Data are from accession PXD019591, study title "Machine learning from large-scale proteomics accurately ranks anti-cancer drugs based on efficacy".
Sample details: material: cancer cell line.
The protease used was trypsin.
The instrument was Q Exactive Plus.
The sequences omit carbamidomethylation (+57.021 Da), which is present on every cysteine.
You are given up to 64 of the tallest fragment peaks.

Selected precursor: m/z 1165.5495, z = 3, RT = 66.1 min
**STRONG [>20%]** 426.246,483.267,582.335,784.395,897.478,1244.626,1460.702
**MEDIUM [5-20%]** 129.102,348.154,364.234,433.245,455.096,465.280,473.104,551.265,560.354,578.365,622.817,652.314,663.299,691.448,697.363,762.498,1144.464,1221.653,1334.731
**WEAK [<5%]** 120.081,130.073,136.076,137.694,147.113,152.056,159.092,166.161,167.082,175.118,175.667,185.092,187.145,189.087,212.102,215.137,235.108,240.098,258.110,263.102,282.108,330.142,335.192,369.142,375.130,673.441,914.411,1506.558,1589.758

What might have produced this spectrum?
ILHTLLASGEDALDFT[+79.9663]QESEPSYISDVGPPGR - fairly confident, 95%

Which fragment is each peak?
immonium F	120.081
immonium Y	136.076
internal-PS-H2O	167.082
y1	175.118
internal-PS	185.092
internal-TL-CO	187.145
internal-TL	215.137
internal-DF-CO	235.108
internal-QE-H2O	240.098
internal-QE	258.110
internal-DF	263.102
internal-PSY-H2O	330.142
internal-PSY	348.154
b3	364.234
y4	426.246
b4	465.280
y5	483.267
b5-H2O	560.354
b5	578.365
y6	582.335
y12++	622.817
internal-PSYISD	663.299
b6-H2O	673.441
b6	691.448
y7	697.363
y8	784.395
y9	897.478
b12	1221.653
y12	1244.626
b13	1334.731
y14	1460.702

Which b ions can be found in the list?
b3, b4, b5, b6, b12 and b13.

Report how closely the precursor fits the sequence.
The theoretical value, m/z 1165.5503, yields a relative error of -0.7 ppm.

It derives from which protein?
Nuclear pore complex protein Nup93 (NUP93, Q8N1F7), residues 144 to 175.